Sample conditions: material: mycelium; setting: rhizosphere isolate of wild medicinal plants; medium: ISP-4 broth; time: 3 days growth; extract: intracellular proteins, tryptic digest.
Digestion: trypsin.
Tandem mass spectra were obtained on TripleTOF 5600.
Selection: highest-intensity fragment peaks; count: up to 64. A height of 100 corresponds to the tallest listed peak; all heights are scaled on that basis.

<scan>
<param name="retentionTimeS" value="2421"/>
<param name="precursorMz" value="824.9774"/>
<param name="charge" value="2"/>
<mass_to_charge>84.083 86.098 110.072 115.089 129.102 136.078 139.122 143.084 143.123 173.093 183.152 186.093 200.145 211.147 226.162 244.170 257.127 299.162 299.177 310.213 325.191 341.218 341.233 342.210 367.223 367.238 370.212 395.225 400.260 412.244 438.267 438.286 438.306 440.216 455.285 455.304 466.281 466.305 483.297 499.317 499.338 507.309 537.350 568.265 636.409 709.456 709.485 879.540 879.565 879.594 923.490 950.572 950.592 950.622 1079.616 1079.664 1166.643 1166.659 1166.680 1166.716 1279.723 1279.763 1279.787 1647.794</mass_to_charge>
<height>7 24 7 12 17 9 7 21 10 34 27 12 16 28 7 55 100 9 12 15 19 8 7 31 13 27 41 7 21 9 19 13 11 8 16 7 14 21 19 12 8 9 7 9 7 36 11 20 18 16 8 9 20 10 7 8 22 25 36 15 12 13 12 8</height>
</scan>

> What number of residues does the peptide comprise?
It contains 17 residues.

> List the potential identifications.
AANLLSEAGLPIVGVPK, very strong

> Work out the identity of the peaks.
257.127 -> b3, 244.170 -> y2, 370.212 -> b4, 1166.680 -> y12, 709.456 -> y7, 367.238 -> int. PIVG, 86.098 -> Imm-L/I, 400.260 -> y4, 466.305 -> int. PIVGV, 143.084 -> b2, 950.592 -> y10, 483.297 -> b5, 879.565 -> y9, 129.102 -> y1-H2O, 310.213 -> int. PIV, 1279.763 -> y13, 499.317 -> y5, 115.089 -> a2, 1079.664 -> y11, 923.490 -> b10-NH3, 455.304 -> a5, 84.083 -> Imm-K-NH3

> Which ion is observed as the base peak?
The peak at m/z 257.127 is assigned to b3, which represents the first 3 residues (AAN), charge 1+.

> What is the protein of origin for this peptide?
ATP-dependent 6-phosphofructokinase (pfkA, A0ABM9H484), residues 108 to 124.

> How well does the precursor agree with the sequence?
From the calculated m/z, 824.9853, an error of -9.5 ppm follows.